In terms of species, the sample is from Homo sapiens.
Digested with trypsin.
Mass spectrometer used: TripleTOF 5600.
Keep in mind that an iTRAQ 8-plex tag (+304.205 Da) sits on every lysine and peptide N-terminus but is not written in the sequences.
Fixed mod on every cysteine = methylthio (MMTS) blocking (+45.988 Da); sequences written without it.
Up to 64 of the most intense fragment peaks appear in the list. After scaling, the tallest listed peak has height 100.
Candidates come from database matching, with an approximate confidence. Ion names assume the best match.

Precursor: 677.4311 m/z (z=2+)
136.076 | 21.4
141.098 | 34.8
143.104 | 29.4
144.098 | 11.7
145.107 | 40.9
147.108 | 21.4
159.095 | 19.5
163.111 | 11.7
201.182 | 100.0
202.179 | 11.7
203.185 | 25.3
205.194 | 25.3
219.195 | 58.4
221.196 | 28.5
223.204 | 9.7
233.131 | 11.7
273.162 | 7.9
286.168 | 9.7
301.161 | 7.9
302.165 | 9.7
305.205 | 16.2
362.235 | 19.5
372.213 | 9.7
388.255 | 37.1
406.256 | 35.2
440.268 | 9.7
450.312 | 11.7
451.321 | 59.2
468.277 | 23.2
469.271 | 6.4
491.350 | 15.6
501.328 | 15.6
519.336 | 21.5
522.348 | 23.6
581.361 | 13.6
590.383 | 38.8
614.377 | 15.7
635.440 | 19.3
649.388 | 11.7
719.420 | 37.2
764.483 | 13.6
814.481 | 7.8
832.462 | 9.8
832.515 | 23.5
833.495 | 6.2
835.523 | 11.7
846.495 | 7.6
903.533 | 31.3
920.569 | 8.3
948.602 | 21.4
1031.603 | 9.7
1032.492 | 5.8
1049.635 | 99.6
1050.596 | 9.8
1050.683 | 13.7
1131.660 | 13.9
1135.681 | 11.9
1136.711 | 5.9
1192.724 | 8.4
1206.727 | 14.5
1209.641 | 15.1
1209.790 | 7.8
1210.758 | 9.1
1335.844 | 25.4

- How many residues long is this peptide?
  Length: 7 residues.

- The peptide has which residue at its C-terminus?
  The residue is lysine (K).

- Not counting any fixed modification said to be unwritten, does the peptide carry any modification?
  No reportable modification.

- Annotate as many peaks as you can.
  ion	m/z
b1	406.256
y1	451.321
a2	491.350
b2-H2O	501.328
b2	519.336
y2	522.348
b3	590.383
y3	635.440
b4	719.420
y4	764.483
b5	832.515
y5	835.523
b6	903.533
y6	948.602

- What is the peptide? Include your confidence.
  #1 TLAEIAK, confident

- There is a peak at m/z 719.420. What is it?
  The ion observed at m/z 719.420 is b4. It represents the first 4 residues (TLAE), charge 1+.

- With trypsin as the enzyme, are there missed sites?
  None present.